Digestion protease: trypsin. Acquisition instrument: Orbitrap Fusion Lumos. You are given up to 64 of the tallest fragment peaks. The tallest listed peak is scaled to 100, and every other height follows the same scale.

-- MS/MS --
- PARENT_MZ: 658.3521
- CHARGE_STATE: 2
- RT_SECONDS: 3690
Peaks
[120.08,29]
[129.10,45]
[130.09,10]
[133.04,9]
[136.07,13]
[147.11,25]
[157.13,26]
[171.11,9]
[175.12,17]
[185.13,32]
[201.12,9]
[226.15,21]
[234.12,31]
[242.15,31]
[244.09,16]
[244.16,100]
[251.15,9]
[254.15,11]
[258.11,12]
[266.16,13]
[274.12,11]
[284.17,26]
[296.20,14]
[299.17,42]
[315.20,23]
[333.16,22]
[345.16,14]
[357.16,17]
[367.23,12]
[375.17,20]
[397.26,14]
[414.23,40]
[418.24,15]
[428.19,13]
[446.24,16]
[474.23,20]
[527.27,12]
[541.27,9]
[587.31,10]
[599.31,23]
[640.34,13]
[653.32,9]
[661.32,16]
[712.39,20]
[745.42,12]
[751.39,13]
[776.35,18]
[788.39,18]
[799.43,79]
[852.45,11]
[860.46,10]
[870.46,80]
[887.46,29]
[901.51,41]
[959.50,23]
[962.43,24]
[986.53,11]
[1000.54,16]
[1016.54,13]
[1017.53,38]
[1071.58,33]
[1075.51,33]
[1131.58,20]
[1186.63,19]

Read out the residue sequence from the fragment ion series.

The precursor sits at m/z 658.3521 with charge 2+, so the neutral mass is 1314.690 Da.

With water plus a proton (19.018) as the starting point, the y ladder from the C-terminus reads:
y1 147.11: +128.09 = K
y2 284.17: +137.06 = H
y3 397.26: +113.09 = L/I
y5 599.31: +202.05 = a gap consistent with D + S
y6 712.39: +113.08 = L/I
y7 799.43: +87.04 = S
y8 870.46: +71.03 = A
y9 1017.53: +147.07 = F
y10 1131.58: +114.05 = N
Step from the final y ion to the whole peptide (MH+): 184.12 = a gap consistent with A + L/I

b ladder, read from the N-terminal end, beginning with a proton (1.007):
b2 185.13: +184.12 = a gap consistent with A + L/I
b3 299.17: +114.04 = N
b4 446.24: +147.07 = F

Result: <gap 184.12>NFASL<gap 202.05>LHK, incomplete where a mass is shown. L is written for L/I.

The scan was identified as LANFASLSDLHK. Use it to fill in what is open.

LA accounts for the 184.12 gap (calc. 184.121).
SD accounts for the 202.05 gap (calc. 202.059).
Total: 1314.693 Da calculated, 1314.690 Da from the precursor.

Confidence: firm, 99%
What each peak is: {"120.08": "F immonium", "129.10": "y_1-H2O+", "130.09": "y_1-NH3+", "147.11": "y_1+", "157.13": "a_2+", "185.13": "b_2+", "266.16": "y_2-H2O+", "284.17": "y_2+", "299.17": "b_3+", "333.16": "internal ANF", "397.26": "y_3+", "418.24": "a_4+", "446.24": "b_4+", "599.31": "y_5+", "712.39": "y_6+", "799.43": "y_7+", "852.45": "y_8-H2O+", "870.46": "y_8+", "1017.53": "y_9+", "1131.58": "y_10+"}
Probable co-eluting peptide: LQIWDTAGQER, 2+, precursor 658.83. Ions: y_1+ 175.12, b_2+ 242.15, y_6+ 661.32, y_7+ 776.35, y_8+ 962.43, y_9+ 1075.51